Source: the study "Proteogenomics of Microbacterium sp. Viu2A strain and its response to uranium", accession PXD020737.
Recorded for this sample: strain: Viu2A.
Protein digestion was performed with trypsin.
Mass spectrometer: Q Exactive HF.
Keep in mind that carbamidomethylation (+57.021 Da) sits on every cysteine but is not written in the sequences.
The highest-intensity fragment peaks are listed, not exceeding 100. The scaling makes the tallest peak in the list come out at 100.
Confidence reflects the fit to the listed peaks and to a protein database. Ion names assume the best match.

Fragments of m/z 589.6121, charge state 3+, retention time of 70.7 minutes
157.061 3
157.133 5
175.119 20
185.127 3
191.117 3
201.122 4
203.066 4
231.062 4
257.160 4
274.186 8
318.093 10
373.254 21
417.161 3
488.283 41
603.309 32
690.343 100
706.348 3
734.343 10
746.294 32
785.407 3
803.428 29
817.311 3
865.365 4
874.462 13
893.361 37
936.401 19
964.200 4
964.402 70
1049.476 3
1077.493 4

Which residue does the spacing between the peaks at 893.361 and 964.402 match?
Delta = 71.041; match: alanine (A) (residue mass 71.037).

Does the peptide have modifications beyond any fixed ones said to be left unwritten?
No, none.

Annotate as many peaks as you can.
y1	175.119
y2	274.186
y3	373.254
y4	488.283
y5	603.309
y6	690.343
y7	803.428
y8	874.462
b2	231.062
b6	746.294
b7	893.361
b8	964.402
b9	1077.493
y2-NH3	257.160
y7-H2O	785.407
a2	203.066
a7	865.365
a8	936.401
internal AL-CO	157.133
internal AL	185.127
internal LS	201.122
internal SDD	318.093
internal SDDV	417.161

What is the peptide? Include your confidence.
DDERTEFALSDDVVR
Probability correct: 99%